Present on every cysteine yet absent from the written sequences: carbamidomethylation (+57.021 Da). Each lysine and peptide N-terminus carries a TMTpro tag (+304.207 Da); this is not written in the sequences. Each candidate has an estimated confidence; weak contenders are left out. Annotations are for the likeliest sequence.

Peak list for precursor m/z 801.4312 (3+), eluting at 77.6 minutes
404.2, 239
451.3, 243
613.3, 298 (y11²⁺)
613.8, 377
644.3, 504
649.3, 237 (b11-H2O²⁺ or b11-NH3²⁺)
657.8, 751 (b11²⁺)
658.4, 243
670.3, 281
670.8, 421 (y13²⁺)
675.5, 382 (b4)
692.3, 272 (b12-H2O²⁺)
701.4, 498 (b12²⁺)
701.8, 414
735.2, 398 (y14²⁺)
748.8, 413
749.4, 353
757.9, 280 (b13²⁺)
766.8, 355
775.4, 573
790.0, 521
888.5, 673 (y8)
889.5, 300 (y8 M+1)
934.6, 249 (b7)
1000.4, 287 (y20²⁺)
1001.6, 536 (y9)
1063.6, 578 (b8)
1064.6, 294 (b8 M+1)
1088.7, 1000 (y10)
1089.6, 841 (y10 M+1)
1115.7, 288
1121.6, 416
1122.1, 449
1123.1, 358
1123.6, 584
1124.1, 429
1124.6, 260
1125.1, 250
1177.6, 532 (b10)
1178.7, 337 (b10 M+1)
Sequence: VASLMGAEGGHSINNSLATLR
Match confidence: 90%
Mods: only the fixed ones
Chemical formula: C95[13C]7H173N29[15N]2O33S
Calculated mass: 2401.2708 Da
Precursor error: +0.4 ppm
Matched intensity: 55%
Backbone bonds with an ion: 8 of 20
Organism: Streptomyces formicae
Order taken from the database: A2-L4, M5-A7, N14-R21

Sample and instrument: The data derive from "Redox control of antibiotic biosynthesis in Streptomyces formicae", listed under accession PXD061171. The sample analysed here came from Streptomyces formicae. Digest: trypsin. Instrument: Orbitrap Eclipse; fragmentation: CID. Expect fragment mass errors of up to 0.5 m/z.